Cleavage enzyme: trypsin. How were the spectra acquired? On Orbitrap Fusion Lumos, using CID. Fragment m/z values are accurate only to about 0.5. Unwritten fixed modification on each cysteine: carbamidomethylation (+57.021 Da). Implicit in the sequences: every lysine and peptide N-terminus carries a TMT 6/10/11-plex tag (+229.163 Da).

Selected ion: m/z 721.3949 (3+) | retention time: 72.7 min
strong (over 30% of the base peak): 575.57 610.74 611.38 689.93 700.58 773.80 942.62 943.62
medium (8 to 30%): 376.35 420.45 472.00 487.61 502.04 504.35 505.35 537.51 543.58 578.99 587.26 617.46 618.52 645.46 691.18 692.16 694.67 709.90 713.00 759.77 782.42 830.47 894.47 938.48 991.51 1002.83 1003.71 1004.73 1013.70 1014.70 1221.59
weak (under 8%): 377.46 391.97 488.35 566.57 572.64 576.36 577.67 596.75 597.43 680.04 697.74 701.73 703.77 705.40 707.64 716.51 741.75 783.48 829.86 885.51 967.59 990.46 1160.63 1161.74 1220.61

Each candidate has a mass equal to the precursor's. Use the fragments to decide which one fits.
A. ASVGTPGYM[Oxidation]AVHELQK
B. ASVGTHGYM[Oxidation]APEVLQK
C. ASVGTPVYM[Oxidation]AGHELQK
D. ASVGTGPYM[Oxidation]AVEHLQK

Final answer: B, ASVGTHGYM[Oxidation]APEVLQK.

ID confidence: 0.99
Identified fragments: 376.35 [y1 +K], 504.35 [y2 +Q], 617.46 [y3 +L], 716.51 [y4 +V], 942.62 [y6 +PE], 472.00 [y6^2], 1013.70 [y7 +A], 1160.63 [y8 +M[Oxidation]], 691.18 [y10^2 +GY], 759.77 [y11^2 +H], 645.46 [b5], 782.42 [b6 +H], 391.97 [b6^2], 420.45 [b7^2 +G], 502.04 [b8^2 +Y], 575.57 [b9^2 +M[Oxidation]], 1220.61 [b10 +A], 610.74 [b10^2], 773.80 [b13^2 +PEV], 377.46 [y1+i], 505.35 [y2+i], 618.52 [y3+i], 783.48 [b6+i]